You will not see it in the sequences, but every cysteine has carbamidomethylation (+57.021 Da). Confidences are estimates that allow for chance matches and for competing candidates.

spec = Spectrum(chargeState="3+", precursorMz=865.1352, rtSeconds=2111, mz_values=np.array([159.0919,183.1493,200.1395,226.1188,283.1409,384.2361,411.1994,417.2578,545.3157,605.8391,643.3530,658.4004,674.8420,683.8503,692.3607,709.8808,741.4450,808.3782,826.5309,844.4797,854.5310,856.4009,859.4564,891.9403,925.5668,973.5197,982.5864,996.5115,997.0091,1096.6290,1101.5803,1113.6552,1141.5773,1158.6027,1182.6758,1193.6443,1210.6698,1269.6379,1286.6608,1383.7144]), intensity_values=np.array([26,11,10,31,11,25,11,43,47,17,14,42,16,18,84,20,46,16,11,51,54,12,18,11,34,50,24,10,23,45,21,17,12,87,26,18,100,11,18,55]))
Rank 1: unassigned
Observed mass: 2592.384 Da

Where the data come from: The analysed material came from Arabidopsis thaliana. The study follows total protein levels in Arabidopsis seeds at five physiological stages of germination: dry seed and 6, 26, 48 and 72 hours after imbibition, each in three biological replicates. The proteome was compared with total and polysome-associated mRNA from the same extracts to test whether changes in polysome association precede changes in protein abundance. Recorded for this sample: strain: Columbia-0; material: germinating seeds; genotype: wild type; extract: total protein, chloroform/methanol precipitation, tryptic digest. The digestion used trypsin. Run on Q Exactive HF, fragmented with HCD.